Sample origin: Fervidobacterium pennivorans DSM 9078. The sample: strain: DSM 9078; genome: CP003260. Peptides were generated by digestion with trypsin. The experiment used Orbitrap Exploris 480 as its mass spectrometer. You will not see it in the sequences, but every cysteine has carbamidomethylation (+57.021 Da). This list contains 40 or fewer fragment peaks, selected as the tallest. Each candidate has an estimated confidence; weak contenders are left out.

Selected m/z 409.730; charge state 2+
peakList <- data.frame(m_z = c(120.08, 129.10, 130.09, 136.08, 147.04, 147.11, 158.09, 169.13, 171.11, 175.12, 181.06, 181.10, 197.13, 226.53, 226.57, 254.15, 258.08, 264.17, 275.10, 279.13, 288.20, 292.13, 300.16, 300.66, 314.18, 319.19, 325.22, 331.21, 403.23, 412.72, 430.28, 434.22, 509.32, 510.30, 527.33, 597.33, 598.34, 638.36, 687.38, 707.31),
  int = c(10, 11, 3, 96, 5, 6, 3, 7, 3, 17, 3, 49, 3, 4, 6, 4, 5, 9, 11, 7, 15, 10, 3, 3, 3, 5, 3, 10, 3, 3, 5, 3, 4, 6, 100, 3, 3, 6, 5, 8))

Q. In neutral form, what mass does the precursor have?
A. Result 817.445 Da; calc: (m/z − 1.00728) × 2.

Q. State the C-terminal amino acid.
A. The residue is arginine (R).

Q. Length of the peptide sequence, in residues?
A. Length: 7 residues.

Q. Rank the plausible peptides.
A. YQPVGVR (confidence 0.95)

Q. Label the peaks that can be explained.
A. 175.12 (y1 +R) | 331.21 (y3 +GV) | 430.28 (y4 +V) | 527.33 (y5 +P) | 264.17 (y5++) | 292.13 (b2 +YQ) | 158.09 (y1-NH3) | 314.18 (y3-NH3) | 510.30 (y5-NH3) | 638.36 (y6-NH3) | 275.10 (b2-NH3) | 169.13 (int PV-CO) | 197.13 (int PV) | 254.15 (int PVG) | 136.08 (immonium Y)